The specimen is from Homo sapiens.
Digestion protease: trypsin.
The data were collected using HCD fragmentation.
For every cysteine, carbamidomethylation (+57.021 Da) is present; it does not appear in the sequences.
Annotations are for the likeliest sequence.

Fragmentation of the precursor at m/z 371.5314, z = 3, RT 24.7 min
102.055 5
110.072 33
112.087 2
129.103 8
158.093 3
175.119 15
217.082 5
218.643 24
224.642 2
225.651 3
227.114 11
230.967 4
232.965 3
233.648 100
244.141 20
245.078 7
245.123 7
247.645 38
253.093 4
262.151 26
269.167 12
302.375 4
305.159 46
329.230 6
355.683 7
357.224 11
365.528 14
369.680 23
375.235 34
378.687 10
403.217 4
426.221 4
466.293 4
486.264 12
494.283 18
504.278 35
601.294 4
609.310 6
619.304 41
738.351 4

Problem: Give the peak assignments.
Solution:
175.119 y1
262.151 y2
375.235 y3
504.278 y4
619.304 y5
378.687 y6++
244.141 b2
357.224 b3
494.283 b4
247.645 b4++
609.310 b5
305.159 b5++
738.351 b6
369.680 b6++
426.221 b7++
158.093 y1-NH3
245.123 y2-NH3
486.264 y4-H2O
601.294 y5-H2O
227.114 b2-NH3
329.230 a3
365.528 precursor-H2O+++
217.082 internal-DE-CO
245.078 internal-DE
253.093 internal-HD
102.055 imm. E
110.072 imm. H
112.087 imm. R-NH3

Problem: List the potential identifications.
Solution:
1. SRIHDELSR [99%]

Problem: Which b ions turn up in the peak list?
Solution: b2, b3, b4, b5, b6 and b7.

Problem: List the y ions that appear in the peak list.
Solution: y1, y2, y3, y4, y5 and y6.

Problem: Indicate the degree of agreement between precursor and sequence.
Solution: Computed m/z 371.5317, giving -0.9 ppm error.